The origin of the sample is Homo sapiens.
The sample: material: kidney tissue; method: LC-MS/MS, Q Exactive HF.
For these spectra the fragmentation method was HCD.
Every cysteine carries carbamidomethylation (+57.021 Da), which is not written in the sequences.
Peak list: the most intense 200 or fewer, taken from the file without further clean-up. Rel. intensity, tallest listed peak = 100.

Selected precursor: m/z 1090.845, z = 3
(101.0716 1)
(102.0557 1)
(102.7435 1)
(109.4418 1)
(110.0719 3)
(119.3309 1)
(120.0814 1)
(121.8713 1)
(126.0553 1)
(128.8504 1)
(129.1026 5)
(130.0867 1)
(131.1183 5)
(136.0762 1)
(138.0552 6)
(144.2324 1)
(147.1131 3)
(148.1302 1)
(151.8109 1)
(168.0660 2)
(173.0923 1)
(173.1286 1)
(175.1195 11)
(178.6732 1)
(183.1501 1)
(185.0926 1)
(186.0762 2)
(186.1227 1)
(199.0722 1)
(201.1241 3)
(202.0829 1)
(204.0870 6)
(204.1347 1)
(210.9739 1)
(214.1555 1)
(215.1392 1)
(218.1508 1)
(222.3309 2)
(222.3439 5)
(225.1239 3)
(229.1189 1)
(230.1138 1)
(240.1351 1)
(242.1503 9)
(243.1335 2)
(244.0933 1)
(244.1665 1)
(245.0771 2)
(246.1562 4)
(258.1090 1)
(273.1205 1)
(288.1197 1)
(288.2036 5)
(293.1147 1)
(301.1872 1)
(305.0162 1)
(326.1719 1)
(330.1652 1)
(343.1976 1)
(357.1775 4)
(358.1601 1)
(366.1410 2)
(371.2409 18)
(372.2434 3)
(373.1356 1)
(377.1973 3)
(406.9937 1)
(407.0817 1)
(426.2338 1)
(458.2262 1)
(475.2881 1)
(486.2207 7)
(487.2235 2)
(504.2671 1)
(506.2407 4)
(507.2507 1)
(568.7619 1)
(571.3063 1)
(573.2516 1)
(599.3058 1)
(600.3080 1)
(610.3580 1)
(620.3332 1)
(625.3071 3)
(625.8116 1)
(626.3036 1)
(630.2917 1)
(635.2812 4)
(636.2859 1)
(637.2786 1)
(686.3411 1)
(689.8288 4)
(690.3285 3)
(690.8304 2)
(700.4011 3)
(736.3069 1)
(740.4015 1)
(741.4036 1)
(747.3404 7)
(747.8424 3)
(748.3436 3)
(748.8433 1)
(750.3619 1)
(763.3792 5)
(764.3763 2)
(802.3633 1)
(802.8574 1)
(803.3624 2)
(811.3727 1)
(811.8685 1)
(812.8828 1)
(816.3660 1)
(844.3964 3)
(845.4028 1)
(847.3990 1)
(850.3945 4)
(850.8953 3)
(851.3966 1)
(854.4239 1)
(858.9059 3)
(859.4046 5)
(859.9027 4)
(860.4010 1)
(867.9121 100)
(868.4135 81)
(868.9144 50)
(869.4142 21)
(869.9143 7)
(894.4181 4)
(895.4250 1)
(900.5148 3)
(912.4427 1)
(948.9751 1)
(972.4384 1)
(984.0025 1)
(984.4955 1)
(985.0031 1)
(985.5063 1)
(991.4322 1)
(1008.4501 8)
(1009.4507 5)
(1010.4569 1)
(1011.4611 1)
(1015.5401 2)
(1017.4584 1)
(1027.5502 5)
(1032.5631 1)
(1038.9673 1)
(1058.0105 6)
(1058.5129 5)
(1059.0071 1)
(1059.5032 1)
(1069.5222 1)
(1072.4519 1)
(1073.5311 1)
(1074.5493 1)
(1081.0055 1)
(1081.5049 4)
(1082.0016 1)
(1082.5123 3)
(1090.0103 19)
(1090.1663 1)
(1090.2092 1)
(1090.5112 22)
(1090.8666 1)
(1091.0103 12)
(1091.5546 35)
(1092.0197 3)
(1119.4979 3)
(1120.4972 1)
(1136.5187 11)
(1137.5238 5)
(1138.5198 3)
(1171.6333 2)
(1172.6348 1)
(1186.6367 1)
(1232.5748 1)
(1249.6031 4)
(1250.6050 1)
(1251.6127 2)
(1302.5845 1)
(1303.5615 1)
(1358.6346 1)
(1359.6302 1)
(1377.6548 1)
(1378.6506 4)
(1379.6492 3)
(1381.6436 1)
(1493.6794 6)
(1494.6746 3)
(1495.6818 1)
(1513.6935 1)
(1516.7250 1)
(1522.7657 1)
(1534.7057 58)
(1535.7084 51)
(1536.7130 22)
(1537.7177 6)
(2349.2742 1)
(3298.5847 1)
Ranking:
* FAVEAANYQDTIGRLQDEIQNMKEEMAR (probable)
Modified residues: none | Elemental formula: C138H220N40O48S2 | Calculated mass: 3269.5445 Da | Share of listed intensity explained: 50% | Bond coverage: 13 of 27 | Source protein: Vimentin (VIM, P08670) | Protein positions: 351-378
Peak identities: 101.0716 Q immonium | 102.0557 E immonium | 120.0814 F immonium | 136.0762 Y immonium | 175.1195 y1 | 201.1241 VE-CO internal | 214.1555 LQ-CO internal | 215.1392 TI internal | 225.1239 EI-H2O internal | 229.1189 VE internal | 242.1503 LQ internal | 243.1335 EI internal | 244.0933 QD internal | 245.0771 DE internal | 246.1562 y2 | 330.1652 DTI internal | 357.1775 LQD internal | 358.1601 DEI internal | 373.1356 QDE internal | 377.1973 y3 | 458.2262 QDTI internal | 486.2207 LQDE internal | 487.2235 LQDE internal M+1 | 506.2407 y4 | 568.7619 y9^2 | 625.3071 y10^2 | 625.8116 y10^2 M+1 | 635.2812 y5 | 636.2859 y5 M+1 | 689.8288 y11^2 | 690.3285 y11^2 M+1 | 690.8304 y11^2 M+2 | 747.3404 y12^2 | 747.8424 y12^2 M+1 | 748.3436 y12^2 M+2 | 748.8433 y12^2 M+3 | 763.3792 y6 | 764.3763 y6 M+1 | 802.3633 y13-H2O^2 | 802.8574 y13-NH3^2 | 803.3624 y13-NH3^2 M+1 | 811.3727 y13^2 | 811.8685 y13^2 M+1 | 858.9059 y14-H2O^2 | 859.4046 y14-NH3^2 | 859.9027 y14-NH3^2 M+1 | 860.4010 y14-NH3^2 M+2 | 867.9121 y14^2 | 868.4135 y14^2 M+1 | 868.9144 y14^2 M+2 | 869.4142 y14^2 M+3 | 894.4181 y7 | 895.4250 y7 M+1 | 991.4322 y8-NH3 | 1119.4979 y9-NH3 | 1120.4972 y9-NH3 M+1 | 1136.5187 y9 | 1137.5238 y9 M+1 | 1138.5198 y9 M+2 | 1232.5748 y10-NH3 | 1249.6031 y10 | 1250.6050 y10 M+1 | 1378.6506 y11 | 1379.6492 y11 M+1 | 1493.6794 y12 | 1494.6746 y12 M+1 | 1495.6818 y12 M+2